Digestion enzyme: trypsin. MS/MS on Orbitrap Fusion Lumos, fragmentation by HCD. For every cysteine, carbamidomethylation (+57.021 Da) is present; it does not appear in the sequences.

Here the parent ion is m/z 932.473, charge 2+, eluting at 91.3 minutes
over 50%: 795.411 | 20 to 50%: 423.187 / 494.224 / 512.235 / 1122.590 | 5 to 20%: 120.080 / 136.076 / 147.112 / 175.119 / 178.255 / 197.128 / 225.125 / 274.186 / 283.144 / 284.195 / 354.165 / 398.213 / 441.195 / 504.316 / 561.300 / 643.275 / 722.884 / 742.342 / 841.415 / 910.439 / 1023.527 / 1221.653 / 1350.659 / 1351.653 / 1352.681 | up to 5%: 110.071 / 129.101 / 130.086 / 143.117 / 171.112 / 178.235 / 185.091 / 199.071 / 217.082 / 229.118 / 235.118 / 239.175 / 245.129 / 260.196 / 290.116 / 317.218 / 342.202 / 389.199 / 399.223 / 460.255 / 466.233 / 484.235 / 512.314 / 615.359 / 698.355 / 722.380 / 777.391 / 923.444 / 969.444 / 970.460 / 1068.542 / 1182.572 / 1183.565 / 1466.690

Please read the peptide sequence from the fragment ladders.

Precursor m/z 932.473 at 2+ works out to 1862.931 Da neutral mass.

y ions, from the C-terminus, starting at water plus a proton (19.018):
y1 175.119: +156.101 = R
y2 274.186: +99.067 = V
y? 460.255: +186.069 = a gap consistent with W, or A + D, or E + G
y? 561.300: +101.045 = T
y? 698.355: +137.055 = H
y? 795.411: +97.056 = P
y? 910.439: +115.028 = D
y? 1023.527: +113.088 = L/I
y? 1122.590: +99.063 = V
y? 1221.653: +99.063 = V
y? 1352.681: +131.028 = M
Last y ion to whole peptide (MH+): 511.26 = a gap, not read here

Here is the b series, read from the N-terminus and starting from a proton (1.007):
b? 225.125: +224.118 = a gap, not read here
b? 354.165: +129.040 = E
b? 441.195: +87.030 = S
b? 512.235: +71.040 = A
b? 643.275: +131.040 = M
b? 742.342: +99.067 = V
b? 841.415: +99.073 = V

These steps get as far as [224.118 Da]ESAMVVLDPHT[186.069 Da]VR, leaving the gaps open. Mass does not tell L from I, so L stands for either.

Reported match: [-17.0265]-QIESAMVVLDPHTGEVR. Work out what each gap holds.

224.118 = [-17.0265]-QI (calculated 224.116)
186.069 = GE (calculated 186.064)
Total: 1862.920 Da calculated, 1862.931 Da from the precursor.

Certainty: good, 90%
Peak identities: y7 795.411; b5-H2O 494.224; b5 512.235; b4-H2O 423.187; y10 1122.590; y9 1023.527; b6 643.275; y12 1352.681; y8 910.439; y11 1221.653; b3 354.165; b7 742.342; a2 197.128; b4 441.195; b2 225.125; y1 175.119; y2 274.186; b8 841.415; y5 561.300; int(ES-H2O) 199.071; imm. H 110.071; y7-H2O 777.391; int(LD) 229.118; int(PH) 235.118; y6 698.355; y4 460.255; p-H2O++ 923.444; int(SAM) 290.116; int(ES) 217.082